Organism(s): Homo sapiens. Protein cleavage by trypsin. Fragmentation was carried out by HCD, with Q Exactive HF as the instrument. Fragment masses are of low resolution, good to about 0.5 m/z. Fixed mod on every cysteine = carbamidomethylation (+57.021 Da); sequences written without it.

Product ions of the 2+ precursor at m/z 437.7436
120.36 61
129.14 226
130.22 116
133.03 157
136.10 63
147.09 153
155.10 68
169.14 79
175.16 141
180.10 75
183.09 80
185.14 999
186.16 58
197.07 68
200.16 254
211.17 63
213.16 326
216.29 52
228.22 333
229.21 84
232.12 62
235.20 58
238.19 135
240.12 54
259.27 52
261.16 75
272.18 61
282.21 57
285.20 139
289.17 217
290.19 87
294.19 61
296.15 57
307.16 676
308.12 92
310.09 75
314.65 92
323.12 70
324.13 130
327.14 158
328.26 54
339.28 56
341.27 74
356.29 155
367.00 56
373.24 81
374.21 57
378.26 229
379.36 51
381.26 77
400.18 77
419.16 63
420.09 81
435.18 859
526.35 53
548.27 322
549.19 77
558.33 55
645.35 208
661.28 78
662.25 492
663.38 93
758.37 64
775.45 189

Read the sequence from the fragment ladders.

The precursor, m/z 437.7436 with charge state 2+, has neutral mass 873.473 Da.

y series, C-terminal residue first, counted from water plus a proton (19.018):
y1 147.09: +128.07 = K/Q
y2 307.16: +160.07 = C(+57.02)
y3 378.26: +71.10 = A
y4 435.18: +56.92 = G
y5 548.27: +113.09 = L/I
y6 662.25: +113.98 = N
y7 775.45: +113.20 = L/I
Last y -> MH+ (whole peptide): 99.03 = V

b series, read from the N-terminus, starting from a proton (1.007):
b2 213.16: +212.15 = a gap that could be D + P, or L/I + V
b3 327.14: +113.98 = N

The peptide comes out as VLNIGACK, calculated mass 873.474 Da. The ladders do not distinguish L from I or K from Q.

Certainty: 99%
Marked peaks: 147.09 -> y1, 307.16 -> y2, 378.26 -> y3, 435.18 -> y4, 548.27 -> y5, 662.25 -> y6, 775.45 -> y7, 213.16 -> b2, 327.14 -> b3, 129.14 -> y1-H2O, 289.17 -> y2-H2O, 758.37 -> y7-NH3, 310.09 -> b3-NH3, 185.14 -> a2, 379.36 -> y3 isotope, 549.19 -> y5 isotope, 663.38 -> y6 isotope